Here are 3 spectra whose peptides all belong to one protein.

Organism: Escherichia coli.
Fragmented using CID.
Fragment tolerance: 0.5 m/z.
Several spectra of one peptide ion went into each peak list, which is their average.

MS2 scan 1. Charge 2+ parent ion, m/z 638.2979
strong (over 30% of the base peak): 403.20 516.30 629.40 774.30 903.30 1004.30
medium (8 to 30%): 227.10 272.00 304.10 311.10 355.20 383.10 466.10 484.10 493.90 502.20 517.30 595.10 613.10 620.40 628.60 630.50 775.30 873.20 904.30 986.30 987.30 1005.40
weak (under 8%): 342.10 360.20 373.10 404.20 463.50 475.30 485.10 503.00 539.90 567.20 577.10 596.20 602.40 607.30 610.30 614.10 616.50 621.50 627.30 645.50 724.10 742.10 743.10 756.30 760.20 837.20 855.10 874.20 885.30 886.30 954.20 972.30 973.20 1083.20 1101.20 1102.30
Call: C(pyrocam)KTEEEIVER, probability 99%
Assigned peaks: 272.00 (b2) | 304.10 (y2) | 355.20 (b3-H2O) | 373.10 (b3) | 403.20 (y3) | 404.20 (y3 M+1) | 484.10 (b4-H2O) | 493.90 (y8-H2O²⁺) | 502.20 (b4) | 516.30 (y4) | 517.30 (y4 M+1) | 613.10 (b5-H2O) | 627.30 (y5-H2O) | 629.40 (precursor-H2O²⁺) | 742.10 (b6-H2O) | 756.30 (y6-H2O) | 760.20 (b6) | 774.30 (y6) | 775.30 (y6 M+1) | 873.20 (b7) | 874.20 (b7 M+1) | 885.30 (y7-H2O) | 903.30 (y7) | 904.30 (y7 M+1) | 954.20 (b8-H2O) | 972.30 (b8) | 973.20 (b8 M+1) | 986.30 (y8-H2O) | 987.30 (y8-H2O M+1) | 1004.30 (y8) | 1005.40 (y8 M+1) | 1101.20 (b9) | 1102.30 (b9 M+1)

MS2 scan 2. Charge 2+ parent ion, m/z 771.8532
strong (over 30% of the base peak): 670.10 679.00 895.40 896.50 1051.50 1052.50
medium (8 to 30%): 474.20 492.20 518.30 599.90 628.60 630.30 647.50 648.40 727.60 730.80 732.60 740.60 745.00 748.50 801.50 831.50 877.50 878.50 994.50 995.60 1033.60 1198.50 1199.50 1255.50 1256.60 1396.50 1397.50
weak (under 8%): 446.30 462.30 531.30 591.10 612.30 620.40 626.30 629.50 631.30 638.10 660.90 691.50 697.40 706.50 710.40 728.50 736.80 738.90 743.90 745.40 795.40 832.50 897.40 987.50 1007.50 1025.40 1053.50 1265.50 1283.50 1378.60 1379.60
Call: ADTGFGVM(ox)TEEELK, probability 99%
Assigned peaks: 474.20 (b5-H2O) | 492.20 (b5) | 518.30 (y4) | 531.30 (b6-H2O) | 599.90 (y10²⁺) | 620.40 (a7) | 628.60 (y11²⁺) | 630.30 (b7-H2O or y5-NH3) | 647.50 (y5) | 648.40 (b7) | 670.10 (y12-H2O²⁺) | 679.00 (y12²⁺) | 748.50 (y6) | 795.40 (b8) | 877.50 (y7-H2O) | 895.40 (y7) | 896.50 (y7 M+1) | 994.50 (y8) | 995.60 (y8 M+1) | 1007.50 (b10-H2O) | 1025.40 (b10) | 1033.60 (y9-H2O) | 1051.50 (y9) | 1052.50 (y9 M+1) | 1198.50 (y10) | 1199.50 (y10 M+1) | 1255.50 (y11) | 1256.60 (y11 M+1) | 1265.50 (b12-H2O) | 1283.50 (b12) | 1378.60 (b13-H2O) | 1379.60 (b13-H2O M+1) | 1396.50 (b13) | 1397.50 (b13 M+1)

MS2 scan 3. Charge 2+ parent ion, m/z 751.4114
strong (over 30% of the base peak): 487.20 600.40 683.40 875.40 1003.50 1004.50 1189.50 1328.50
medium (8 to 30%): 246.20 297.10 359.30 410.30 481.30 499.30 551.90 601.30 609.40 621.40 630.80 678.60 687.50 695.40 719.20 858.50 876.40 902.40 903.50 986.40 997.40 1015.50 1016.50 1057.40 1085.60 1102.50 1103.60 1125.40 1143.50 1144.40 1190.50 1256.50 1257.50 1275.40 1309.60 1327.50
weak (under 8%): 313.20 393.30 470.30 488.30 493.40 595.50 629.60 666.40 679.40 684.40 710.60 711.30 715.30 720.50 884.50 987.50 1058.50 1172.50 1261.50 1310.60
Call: GALASVQQM(ox)IQLAR, probability 99%
Assigned peaks: 246.20 (y2) | 313.20 (b4) | 359.30 (y3) | 470.30 (y4-NH3) | 481.30 (b6-H2O) | 487.20 (y4) | 488.30 (y4 M+1) | 499.30 (b6) | 551.90 (y9²⁺) | 595.50 (y10²⁺) | 600.40 (y5) | 601.30 (y5 M+1) | 630.80 (y11²⁺) | 687.50 (y12²⁺) | 875.40 (y7) | 876.40 (y7 M+1) | 884.50 (b9-H2O) | 902.40 (b9) | 903.50 (b9 M+1) | 986.40 (y8-NH3) | 997.40 (b10-H2O) | 1003.50 (y8) | 1004.50 (y8 M+1) | 1015.50 (b10) | 1016.50 (b10 M+1) | 1085.60 (y9-NH3) | 1102.50 (y9) | 1103.60 (y9 M+1) | 1125.40 (b11-H2O) | 1143.50 (b11) | 1172.50 (y10-NH3) | 1189.50 (y10) | 1190.50 (y10 M+1) | 1256.50 (b12) | 1309.60 (b13-H2O) | 1327.50 (b13) | 1328.50 (b13 M+1)

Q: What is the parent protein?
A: Bifunctional protein HldE (hldE, P76658).

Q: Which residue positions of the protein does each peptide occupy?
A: GALASVQQMIQLAR (155-168), CKTEEEIVER (206-215), ADTGFGVMTEEELK (316-329).

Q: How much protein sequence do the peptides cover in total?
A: 38 of the 477 residues, or 8%.